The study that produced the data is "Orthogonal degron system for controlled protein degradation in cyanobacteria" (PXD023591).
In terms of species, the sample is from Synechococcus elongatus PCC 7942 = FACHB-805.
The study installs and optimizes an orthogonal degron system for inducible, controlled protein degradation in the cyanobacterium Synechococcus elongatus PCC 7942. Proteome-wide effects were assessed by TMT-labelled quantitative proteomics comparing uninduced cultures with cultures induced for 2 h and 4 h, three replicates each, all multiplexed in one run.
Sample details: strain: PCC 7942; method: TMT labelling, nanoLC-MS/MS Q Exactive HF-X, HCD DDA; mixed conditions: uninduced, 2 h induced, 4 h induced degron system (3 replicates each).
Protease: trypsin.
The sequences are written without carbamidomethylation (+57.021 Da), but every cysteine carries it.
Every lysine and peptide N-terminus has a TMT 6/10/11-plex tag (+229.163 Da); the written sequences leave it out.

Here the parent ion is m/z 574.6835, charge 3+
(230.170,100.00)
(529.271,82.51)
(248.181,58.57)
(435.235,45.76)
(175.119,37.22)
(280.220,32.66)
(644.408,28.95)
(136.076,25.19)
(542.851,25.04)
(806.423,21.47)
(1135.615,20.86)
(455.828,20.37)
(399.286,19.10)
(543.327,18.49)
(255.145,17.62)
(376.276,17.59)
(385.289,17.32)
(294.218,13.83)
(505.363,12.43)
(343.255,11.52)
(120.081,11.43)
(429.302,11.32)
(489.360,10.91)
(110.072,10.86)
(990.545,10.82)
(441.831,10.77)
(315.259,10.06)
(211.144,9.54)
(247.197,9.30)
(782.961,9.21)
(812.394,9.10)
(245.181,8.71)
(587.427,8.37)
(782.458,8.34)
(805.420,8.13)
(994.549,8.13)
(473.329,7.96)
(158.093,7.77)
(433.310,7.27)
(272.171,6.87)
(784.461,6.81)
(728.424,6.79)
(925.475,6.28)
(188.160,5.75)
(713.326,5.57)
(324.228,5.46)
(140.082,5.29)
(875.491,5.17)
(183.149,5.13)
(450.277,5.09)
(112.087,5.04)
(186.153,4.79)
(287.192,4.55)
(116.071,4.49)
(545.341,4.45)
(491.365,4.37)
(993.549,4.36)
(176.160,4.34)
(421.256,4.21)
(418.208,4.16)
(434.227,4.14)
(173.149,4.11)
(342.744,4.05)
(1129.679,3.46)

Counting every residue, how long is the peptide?
It contains 10 residues.

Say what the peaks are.
| m/z | ion |
|---|---|
| 112.087 | immonium R-NH3 |
| 136.076 | immonium Y |
| 158.093 | y1-NH3 |
| 175.119 | y1 |
| 230.170 | tag ion |
| 255.145 | y2-NH3 |
| 272.171 | y2 |
| 294.218 | b1²⁺ |
| 324.228 | internal PLI |
| 342.744 | b2²⁺ |
| 399.286 | b3²⁺ |
| 418.208 | y3-NH3 |
| 435.235 | y3 |
| 455.828 | b4²⁺ |
| 505.363 | b5²⁺ |
| 587.427 | b1 |
| 644.408 | b7²⁺ |
| 713.326 | y5 |
| 812.394 | y6 |
| 925.475 | y7 |
| 1135.615 | y9 |

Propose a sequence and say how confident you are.
  KPLIVYDYPR [99%]

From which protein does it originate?
Asparagine--tRNA ligase (asnS, Q31Q07), residues 348 to 357 (shared; other genes: 1).

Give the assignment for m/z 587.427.
At m/z 587.427: b1, corresponding to the first residue (K), charge 1+.

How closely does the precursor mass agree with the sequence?
The mass error is +0.3 ppm, as the calculated m/z is 574.6833.

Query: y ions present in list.
y1, y2, y3, y5, y6, y7 and y9.